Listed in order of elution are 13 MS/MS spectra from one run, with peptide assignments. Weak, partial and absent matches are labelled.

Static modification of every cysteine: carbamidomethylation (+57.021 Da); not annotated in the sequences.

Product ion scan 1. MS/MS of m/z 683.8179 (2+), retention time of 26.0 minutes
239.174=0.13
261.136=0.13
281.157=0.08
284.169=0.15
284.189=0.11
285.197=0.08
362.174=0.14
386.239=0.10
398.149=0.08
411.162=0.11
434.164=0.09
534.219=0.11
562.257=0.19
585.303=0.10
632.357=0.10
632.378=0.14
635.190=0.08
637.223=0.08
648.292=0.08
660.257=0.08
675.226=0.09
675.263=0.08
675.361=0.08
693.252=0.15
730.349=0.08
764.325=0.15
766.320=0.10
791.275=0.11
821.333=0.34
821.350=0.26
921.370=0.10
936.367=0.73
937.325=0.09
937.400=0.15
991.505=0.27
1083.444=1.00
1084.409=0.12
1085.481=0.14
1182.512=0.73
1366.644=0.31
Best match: AIVFDGSDDYHK
Confidence: firm, 99%
Peak assignments: y2 = 284.17 | y4 = 562.26 | y6 = 764.33 | y7 = 821.35 | y8 = 936.37 | y10 = 1182.51 | y11++ = 648.29 | b10 = 1083.44 | y5-NH3 = 660.26 | b6-H2O = 585.30

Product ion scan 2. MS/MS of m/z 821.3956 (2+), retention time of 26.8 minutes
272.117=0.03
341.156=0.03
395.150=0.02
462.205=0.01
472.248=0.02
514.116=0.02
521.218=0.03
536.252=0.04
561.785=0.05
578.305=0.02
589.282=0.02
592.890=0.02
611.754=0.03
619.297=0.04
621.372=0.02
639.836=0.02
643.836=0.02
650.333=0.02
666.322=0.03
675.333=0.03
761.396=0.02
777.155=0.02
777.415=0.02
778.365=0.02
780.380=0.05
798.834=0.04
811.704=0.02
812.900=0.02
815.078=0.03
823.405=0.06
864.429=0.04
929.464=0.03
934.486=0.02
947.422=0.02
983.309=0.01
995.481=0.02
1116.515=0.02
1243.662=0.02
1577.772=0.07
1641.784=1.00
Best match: YEIDKESGALM[Oxidation]VDR
Confidence: good, 90%
Peak assignments: y4 = 536.25 | y8 = 864.43 | b6 = 778.37 | p = 1641.78

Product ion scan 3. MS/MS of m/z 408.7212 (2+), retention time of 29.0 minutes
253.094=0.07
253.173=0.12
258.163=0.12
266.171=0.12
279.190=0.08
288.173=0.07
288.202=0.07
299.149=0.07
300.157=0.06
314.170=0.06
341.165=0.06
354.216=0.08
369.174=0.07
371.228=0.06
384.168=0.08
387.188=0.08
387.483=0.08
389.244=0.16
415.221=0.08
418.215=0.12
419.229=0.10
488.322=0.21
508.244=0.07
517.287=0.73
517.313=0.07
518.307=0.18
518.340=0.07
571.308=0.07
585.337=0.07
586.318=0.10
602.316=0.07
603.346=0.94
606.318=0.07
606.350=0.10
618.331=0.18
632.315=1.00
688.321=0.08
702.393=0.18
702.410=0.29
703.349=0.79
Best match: LADVWGR
Confidence: good, 95%
Peak assignments: y3 = 418.22 | y4 = 517.29 | y5 = 632.32 | y6 = 703.35 | b3 = 300.16

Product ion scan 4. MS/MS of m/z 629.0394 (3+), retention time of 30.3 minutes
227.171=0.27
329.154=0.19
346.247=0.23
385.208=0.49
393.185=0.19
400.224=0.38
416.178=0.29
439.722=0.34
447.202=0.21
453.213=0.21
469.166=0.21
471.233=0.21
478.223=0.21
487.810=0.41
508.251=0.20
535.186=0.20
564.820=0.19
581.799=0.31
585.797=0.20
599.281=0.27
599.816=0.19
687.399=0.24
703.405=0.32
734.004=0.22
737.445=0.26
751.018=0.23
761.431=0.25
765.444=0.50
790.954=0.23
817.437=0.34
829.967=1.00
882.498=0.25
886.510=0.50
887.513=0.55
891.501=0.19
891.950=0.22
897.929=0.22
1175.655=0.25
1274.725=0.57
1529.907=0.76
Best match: ILEGVVVSDKGDKTVVVK
Confidence: good, 90%
Peak assignments: y11 = 1175.66 | y12 = 1274.73 | y13++ = 687.40 | y15++ = 765.44 | y16++ = 829.97 | y17++ = 886.51 | b2 = 227.17 | internal EGVV = 385.21 | internal DKGD = 416.18

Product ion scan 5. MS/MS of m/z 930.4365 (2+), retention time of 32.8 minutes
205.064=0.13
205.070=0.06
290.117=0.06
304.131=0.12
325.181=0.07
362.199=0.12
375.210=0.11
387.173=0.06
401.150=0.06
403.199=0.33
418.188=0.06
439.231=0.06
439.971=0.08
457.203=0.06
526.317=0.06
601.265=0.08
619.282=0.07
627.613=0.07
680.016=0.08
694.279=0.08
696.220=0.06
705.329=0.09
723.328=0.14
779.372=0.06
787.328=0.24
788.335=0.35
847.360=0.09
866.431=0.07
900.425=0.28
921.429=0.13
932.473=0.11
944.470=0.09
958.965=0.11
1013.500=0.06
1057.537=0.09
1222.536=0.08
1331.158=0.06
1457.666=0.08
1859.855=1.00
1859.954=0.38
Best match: GM[Oxidation]VVTDGGNLIYDM[Oxidation]ASGK
Confidence: good, 90%
Peak assignments: y4 = 362.20 | y7 = 787.33 | y8 = 900.43 | y9 = 1013.50 | y14 = 1457.67 | b2 = 205.06 | b3 = 304.13 | b4 = 403.20 | b6 = 619.28 | b9 = 847.36 | y7-CH4SO = 723.33 | b6-H2O = 601.27 | p-H2O++ = 921.43 | p = 1859.86

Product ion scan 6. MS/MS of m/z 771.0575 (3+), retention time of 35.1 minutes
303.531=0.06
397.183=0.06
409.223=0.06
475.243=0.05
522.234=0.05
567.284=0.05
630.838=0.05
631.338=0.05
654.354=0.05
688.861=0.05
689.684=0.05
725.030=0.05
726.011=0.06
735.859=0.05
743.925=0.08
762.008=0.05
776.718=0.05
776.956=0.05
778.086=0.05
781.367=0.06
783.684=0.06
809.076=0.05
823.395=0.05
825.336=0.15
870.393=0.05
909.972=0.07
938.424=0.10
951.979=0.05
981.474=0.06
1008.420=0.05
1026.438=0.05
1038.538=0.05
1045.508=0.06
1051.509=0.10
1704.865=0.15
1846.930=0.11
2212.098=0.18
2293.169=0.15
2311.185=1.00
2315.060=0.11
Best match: VHQELGGKSPNIILDDADFSR
Confidence: good, 90%
Peak assignments: y3 = 409.22 | y7 = 825.34 | y8 = 938.42 | y9 = 1051.51 | y16 = 1704.87 | y20 = 2212.10 | b12++ = 630.84 | b14++ = 743.93 | b18++ = 951.98 | p = 2311.19 | b12++ 13C = 631.34

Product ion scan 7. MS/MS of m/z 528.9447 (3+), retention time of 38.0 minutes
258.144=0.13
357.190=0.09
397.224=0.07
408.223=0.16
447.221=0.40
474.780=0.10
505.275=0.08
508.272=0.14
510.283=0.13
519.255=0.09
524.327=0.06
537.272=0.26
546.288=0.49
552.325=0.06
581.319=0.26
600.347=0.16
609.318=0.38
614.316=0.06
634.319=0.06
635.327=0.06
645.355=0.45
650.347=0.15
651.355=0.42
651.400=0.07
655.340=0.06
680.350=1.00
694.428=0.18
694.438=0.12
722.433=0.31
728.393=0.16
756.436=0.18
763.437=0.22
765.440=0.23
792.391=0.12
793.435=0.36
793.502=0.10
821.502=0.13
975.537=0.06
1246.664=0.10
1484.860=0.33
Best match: RFSFAALM[Oxidation]VVGDQK
Confidence: good, 90%
Peak assignments: y4 = 447.22 | y5 = 546.29 | y6 = 645.36 | y7 = 792.39 | b5 = 609.32 | b6 = 680.35 | b7 = 793.44 | b7++ = 397.22 | y2-NH3 = 258.14 | y7-CH4SO = 728.39 | b9-CH4SO = 975.54 | b12-CH4SO = 1246.66 | a5 = 581.32 | a7 = 765.44

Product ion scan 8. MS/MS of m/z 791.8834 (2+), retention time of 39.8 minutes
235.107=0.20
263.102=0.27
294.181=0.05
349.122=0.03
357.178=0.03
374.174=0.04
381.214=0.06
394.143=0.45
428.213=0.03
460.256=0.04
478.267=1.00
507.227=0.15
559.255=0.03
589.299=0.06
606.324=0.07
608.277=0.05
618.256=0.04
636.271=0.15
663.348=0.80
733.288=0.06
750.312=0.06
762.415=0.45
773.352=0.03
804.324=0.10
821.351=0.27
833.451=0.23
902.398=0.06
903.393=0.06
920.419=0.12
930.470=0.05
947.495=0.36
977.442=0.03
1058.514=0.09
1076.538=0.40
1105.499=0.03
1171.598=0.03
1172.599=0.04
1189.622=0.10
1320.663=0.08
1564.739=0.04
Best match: DFMLENAVGQPSFK
Confidence: firm, 99%
Peak assignments: y2 = 294.18 | y3 = 381.21 | y4 = 478.27 | y5 = 606.32 | y6 = 663.35 | y7 = 762.42 | y8 = 833.45 | y9 = 947.50 | y10 = 1076.54 | y11 = 1189.62 | y12 = 1320.66 | b2 = 263.10 | b3 = 394.14 | b4 = 507.23 | b5 = 636.27 | b6 = 750.31 | b7 = 821.35 | b8 = 920.42 | b9 = 977.44 | b10 = 1105.50 | y4-H2O = 460.26 | y5-NH3 = 589.30 | y9-NH3 = 930.47 | y11-NH3 = 1172.60 | b5-H2O = 618.26 | b6-NH3 = 733.29 | b7-NH3 = 804.32 | b8-NH3 = 903.39 | a2 = 235.11 | a5 = 608.28 | internal LEN = 357.18 | internal MLE = 374.17 | internal LENA = 428.21

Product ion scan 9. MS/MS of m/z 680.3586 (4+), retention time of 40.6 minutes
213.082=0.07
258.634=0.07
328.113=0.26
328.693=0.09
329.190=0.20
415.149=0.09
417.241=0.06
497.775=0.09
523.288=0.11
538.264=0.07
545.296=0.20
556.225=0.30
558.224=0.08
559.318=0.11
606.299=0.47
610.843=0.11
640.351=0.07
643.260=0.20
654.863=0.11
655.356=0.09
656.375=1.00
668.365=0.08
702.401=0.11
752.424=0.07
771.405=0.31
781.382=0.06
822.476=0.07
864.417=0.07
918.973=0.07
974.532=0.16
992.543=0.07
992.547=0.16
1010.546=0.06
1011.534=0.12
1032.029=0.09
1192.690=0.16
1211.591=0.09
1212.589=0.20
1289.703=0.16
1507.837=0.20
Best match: KIAMHVAATSPLSLSPDDLDPAAIER
Confidence: good, 90%
Peak assignments: y3 = 417.24 | y5 = 559.32 | y6 = 656.38 | y6++ = 328.69 | y7 = 771.41 | y11 = 1211.59 | y11++ = 606.30 | b8 = 822.48 | b10 = 1010.55 | b12++ = 610.84 | b15 = 1507.84 | b19++ = 974.53 | b20++ = 1032.03 | b10-H2O = 992.54 | b11-H2O++ = 545.30 | b13-H2O = 1289.70 | b14-NH3++ = 702.40 | internal PDD = 328.11 | internal SPDD = 415.15 | internal PDDLD = 556.23

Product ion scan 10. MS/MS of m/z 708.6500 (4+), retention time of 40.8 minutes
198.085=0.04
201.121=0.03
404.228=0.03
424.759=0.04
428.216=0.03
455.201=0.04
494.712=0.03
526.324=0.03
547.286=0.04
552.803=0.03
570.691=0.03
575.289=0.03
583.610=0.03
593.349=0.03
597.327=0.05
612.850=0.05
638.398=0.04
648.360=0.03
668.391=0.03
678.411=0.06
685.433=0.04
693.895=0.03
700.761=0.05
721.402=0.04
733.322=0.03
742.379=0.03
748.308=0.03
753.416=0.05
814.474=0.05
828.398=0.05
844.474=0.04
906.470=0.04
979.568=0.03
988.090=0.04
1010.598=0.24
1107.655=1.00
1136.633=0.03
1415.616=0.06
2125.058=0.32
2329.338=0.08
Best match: AGGVFAEQVIRPTGLIDPPVEVRPVSK
Confidence: tentative, 60%
Peak assignments: y6 = 685.43 | y7 = 814.47 | y9 = 1010.60 | y10 = 1107.66 | y12++ = 668.39 | y21 = 2329.34 | internal AEQV = 428.22 | internal PTGLID = 597.33

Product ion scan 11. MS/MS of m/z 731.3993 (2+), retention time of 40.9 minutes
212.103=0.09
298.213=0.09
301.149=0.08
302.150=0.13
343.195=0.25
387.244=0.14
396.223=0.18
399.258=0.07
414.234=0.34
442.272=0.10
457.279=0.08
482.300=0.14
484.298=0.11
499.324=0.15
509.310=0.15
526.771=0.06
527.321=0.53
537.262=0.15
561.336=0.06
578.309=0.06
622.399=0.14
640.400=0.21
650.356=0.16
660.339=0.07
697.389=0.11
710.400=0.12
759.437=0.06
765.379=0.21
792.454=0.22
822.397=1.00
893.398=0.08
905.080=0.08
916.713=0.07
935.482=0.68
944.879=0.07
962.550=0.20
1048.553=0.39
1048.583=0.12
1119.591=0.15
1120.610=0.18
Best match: TGALALIGDISSSTR
Confidence: firm, 99%
Peak assignments: y5 = 537.26 | y6 = 650.36 | y7 = 765.38 | y8 = 822.40 | y9 = 935.48 | y10 = 1048.55 | y11 = 1119.59 | b4 = 343.20 | b5 = 414.23 | b6 = 527.32 | b7 = 640.40 | b3-H2O = 212.10 | b5-H2O = 396.22 | b6-H2O = 509.31 | b7-H2O = 622.40 | a6 = 499.32 | internal LAL = 298.21

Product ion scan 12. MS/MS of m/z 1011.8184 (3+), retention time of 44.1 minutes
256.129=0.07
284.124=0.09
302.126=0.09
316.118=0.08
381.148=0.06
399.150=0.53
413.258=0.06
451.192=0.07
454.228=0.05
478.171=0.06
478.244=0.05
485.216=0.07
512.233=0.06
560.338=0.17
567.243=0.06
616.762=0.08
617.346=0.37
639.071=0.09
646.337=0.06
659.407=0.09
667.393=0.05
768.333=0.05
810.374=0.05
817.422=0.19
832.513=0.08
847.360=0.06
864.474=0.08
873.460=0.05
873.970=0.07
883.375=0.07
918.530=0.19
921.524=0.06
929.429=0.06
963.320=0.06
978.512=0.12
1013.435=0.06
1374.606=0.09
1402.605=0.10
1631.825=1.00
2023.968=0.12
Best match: LDLADCTECPGGLPGEDPAFSTAVTALGAK
Confidence: tentative, 60%
Peak assignments: y6 = 560.34 | y7 = 659.41 | y10 = 918.53 | y13++ = 617.35 | y17 = 1631.83 | y21++ = 978.51 | b13 = 1402.61 | a13 = 1374.61 | internal PGE = 284.12 | internal PGED = 399.15 | internal PGEDPA = 567.24

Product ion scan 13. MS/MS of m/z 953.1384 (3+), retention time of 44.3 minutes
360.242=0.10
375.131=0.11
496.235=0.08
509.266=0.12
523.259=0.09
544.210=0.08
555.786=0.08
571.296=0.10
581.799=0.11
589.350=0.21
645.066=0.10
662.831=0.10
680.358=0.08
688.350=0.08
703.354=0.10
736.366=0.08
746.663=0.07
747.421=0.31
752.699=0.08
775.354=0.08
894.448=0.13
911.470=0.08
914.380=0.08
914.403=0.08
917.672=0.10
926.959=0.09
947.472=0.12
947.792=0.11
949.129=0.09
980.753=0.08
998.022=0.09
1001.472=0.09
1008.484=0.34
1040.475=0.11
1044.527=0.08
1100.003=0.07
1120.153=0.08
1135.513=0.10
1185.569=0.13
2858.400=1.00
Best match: LKEAQNSAAMLTTFNEVDM[Oxidation]SAVMALR
Confidence: tentative, 60%
Peak assignments: y5 = 589.35 | y7 = 747.42 | y8 = 894.45 | y18++ = 1008.48 | b10 = 1044.53 | b13++ = 680.36 | y9-H2O++ = 496.24 | y21-H2O++ = 1135.51 | p-NH3+++ = 947.47

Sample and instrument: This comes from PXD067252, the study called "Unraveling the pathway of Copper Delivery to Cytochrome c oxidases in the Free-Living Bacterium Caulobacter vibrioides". Biological source: Caulobacter vibrioides NA1000. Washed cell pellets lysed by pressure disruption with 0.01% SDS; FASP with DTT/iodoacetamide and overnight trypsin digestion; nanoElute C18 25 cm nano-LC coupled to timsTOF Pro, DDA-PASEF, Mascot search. Experimental condition: strain: NA1000; material: whole cells. The proteins had been digested by trypsin. Acquisition was done on timsTOF Pro.